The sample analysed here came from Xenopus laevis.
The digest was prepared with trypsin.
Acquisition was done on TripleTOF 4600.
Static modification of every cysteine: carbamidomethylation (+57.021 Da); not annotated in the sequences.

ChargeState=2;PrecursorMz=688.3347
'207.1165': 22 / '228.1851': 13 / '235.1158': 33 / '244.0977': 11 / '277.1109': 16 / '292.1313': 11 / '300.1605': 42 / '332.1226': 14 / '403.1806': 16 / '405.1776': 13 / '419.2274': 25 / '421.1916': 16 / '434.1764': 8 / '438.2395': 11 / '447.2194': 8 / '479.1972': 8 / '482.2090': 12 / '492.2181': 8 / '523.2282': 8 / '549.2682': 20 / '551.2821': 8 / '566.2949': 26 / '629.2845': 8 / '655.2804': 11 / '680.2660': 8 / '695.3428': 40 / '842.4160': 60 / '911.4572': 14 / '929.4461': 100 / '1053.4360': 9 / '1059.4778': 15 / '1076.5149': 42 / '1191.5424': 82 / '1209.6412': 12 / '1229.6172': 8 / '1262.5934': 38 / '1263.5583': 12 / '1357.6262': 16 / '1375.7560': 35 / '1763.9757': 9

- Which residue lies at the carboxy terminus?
  It is lysine (K).

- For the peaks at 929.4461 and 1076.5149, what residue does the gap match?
  Subtraction gives 147.0688, which matches the residue mass of phenylalanine (F) (147.0684).

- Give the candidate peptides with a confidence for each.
  LADFSFEQYQK
ID confidence: 99%

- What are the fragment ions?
  y7 929.4461, y9 1191.5424, y6 842.4160, b3 300.1605, y8 1076.5149, y5 695.3428, y10 1262.5934, y4 566.2949, y4-NH3 549.2682, y8-NH3 1059.4778, internal-FEQ 405.1776, internal-QY 292.1313, y3 438.2395

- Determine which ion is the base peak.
  The peak at m/z 929.4461 is assigned to y7, which represents the last 7 residues (SFEQYQK), charge 1+.